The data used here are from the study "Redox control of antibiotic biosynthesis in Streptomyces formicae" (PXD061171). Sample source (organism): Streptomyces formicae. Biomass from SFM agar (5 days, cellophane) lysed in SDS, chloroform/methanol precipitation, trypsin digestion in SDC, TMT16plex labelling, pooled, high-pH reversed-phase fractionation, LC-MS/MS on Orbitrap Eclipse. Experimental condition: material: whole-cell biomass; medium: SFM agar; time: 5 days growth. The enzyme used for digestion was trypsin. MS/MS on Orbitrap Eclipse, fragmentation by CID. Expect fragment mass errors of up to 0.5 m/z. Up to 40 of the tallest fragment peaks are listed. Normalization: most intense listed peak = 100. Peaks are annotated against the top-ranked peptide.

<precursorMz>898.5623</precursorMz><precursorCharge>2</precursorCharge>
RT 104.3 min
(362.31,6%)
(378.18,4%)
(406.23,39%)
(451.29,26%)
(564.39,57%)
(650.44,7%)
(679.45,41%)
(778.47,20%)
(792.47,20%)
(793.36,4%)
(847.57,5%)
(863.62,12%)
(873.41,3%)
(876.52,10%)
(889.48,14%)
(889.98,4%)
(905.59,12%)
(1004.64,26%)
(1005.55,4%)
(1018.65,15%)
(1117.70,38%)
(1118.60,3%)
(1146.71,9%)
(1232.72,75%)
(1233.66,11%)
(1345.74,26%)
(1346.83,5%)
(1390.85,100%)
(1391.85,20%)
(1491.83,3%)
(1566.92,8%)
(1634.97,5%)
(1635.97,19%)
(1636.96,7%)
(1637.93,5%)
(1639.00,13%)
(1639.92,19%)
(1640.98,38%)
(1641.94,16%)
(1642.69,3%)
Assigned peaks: {"y1 +K(+304.21)": 451.29, "y2 +I": 564.39, "y3 +D": 679.45, "y4 +I": 792.47, "y5 +L": 905.59, "y6 +L": 1018.65, "y7 +Q": 1146.71, "y9 +PF": 1390.85, "b1 +(+304.21)-T": 406.23, "b3 +PF": 650.44, "b4 +Q": 778.47, "b6 +LL": 1004.64, "b7 +I": 1117.70, "b8 +D": 1232.72, "b9 +I": 1345.74, "b5-H2O": 873.41, "a1": 378.18, "precursor-H2O(2+)": 889.48, "y4 13C": 793.36, "b6 13C": 1005.55, "b7 13C": 1118.60, "b8 13C": 1233.66, "b9 13C": 1346.83, "y9 13C": 1391.85}
Likeliest peptide: (+304.21)-TPFQLLIDIK(+304.21), probability 0.99
Chemical formula: C73[13C]14H144N14[15N]4O21
Theoretical neutral mass: 1795.1105 Da
Precursor mass error: -0.2 ppm
Share of listed intensity explained: 77%
Protein's organism: Streptomyces formicae
Measured neutral mass: 1795.110 Da
Residues whose order the peaks leave open: P2-F3